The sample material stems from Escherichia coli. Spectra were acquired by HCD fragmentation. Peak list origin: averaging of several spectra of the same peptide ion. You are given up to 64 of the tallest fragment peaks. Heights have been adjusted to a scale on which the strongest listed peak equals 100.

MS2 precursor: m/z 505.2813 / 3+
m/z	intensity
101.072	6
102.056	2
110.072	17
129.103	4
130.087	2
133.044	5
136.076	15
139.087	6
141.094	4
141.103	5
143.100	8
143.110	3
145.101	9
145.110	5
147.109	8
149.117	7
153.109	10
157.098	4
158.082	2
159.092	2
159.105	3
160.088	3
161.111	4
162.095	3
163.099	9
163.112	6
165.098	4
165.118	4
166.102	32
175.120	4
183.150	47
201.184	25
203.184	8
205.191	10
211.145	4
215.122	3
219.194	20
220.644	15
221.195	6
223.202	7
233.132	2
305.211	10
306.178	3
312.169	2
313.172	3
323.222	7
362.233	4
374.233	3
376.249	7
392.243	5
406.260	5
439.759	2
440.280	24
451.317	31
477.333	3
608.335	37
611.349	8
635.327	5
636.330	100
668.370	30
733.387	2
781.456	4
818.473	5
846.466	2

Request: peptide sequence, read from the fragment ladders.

At charge 3+, a precursor m/z of 505.2813 gives a neutral mass of 1512.822 Da.

Reading the y ions from the C-terminus, with water plus a proton (19.018) as the start:
y1 451.317: +432.299 = K(+304.21)
y ion 611.349: +160.032 = a gap that could be C + G
y ion 668.370: +57.021 = G
y ion 781.456: +113.086 = L/I
The last y ion falls 732.37 short of MH+, which corresponds to unidentified residues

Start at 1.007 (a proton) and follow the b series from the N-terminus:
b ion 636.330: +635.323 = unidentified residues
b ion 733.387: +97.057 = P
b ion 846.466: +113.079 = L/I
Gap between the last b ion and the whole peptide (MH+, less water): 649.35 = unidentified residues

These singly charged ions give only part of the sequence: {635.323}PLG{160.032}K(itraq8). Read L as L or I.

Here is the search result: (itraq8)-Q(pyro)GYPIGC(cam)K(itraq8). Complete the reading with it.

635.323 Da is (itraq8)-Q(pyro)GY, whose residues add up to 635.322.
160.032 Da is C(cam), whose residues add up to 160.031.
The whole peptide comes to 1512.822 Da, against 1512.822 measured.

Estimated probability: 0.99
Explained peaks: 451.317: y1; 611.349: y2; 306.178: y2++; 668.370: y3; 781.456: y4; 439.759: y5++; 636.330: b3; 733.387: b4; 846.466: b5; 608.335: a3; 818.473: a5; 133.044: immonium C(cam); 136.076: immonium Y; 305.211: cleaved tag